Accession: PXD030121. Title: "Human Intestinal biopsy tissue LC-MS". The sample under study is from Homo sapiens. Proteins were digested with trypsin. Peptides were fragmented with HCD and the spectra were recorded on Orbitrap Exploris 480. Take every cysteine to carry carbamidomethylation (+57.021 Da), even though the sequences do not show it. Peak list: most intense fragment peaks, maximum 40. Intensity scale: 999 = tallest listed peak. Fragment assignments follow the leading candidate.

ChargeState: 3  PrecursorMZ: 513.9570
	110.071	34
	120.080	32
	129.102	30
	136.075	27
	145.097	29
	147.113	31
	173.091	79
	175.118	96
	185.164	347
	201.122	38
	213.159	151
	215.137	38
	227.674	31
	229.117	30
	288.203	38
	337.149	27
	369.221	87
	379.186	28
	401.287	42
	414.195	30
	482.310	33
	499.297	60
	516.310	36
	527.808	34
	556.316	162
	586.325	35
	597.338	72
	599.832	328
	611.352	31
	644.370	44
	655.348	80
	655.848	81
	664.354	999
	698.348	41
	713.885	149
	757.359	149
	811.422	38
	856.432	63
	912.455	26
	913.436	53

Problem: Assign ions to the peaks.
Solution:
175.118  y1
288.203  y2
586.325  y6
499.297  y10^2+
527.808  y11^2+
556.316  y12^2+
599.832  y13^2+
664.354  y14^2+
713.885  y15^2+
213.159  b2
655.348  y14-H2O^2+
655.848  y14-NH3^2+
185.164  a2
201.122  int(SL)
229.117  int(VE)

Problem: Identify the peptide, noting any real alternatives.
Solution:
1. LVESGGGVVRPGGSLR - 99%